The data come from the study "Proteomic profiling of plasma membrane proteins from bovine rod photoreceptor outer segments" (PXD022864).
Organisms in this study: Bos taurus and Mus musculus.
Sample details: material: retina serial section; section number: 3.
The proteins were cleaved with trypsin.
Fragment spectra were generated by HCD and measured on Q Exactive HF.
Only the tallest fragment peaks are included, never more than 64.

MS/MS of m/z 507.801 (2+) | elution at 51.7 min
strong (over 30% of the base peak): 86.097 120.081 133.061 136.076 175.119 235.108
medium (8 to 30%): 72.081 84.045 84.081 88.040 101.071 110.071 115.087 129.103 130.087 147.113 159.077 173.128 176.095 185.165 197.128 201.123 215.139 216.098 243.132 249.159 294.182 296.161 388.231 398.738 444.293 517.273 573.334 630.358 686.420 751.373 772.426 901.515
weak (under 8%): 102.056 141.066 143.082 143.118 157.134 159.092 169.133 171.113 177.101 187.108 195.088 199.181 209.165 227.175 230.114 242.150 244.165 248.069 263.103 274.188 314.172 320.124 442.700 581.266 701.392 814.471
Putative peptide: LSQLEAVVR
Estimated probability: 99%
Mods: none | Theoretical neutral mass: 1013.5869 Da | Explained intensity: 36% | Bonds covered: 7 of 8
Peak identities: 72.081 immonium V, 84.045 immonium E-H2O, 86.097 immonium L/I, 101.071 immonium Q, 102.056 immonium E, 173.128 a2, 175.119 y1, 201.123 b2, 274.188 y2, 398.738 y7-H2O²⁺, 444.293 y4, 573.334 y5, 686.420 y6, 814.471 y7, 901.515 y8
Likely interfering peptide: ELAALEAAAR (2+), giving 243.132 b2, 314.172 b3, 388.231 y4, 517.273 y5, 630.358 y6, 701.392 y7, 772.426 y8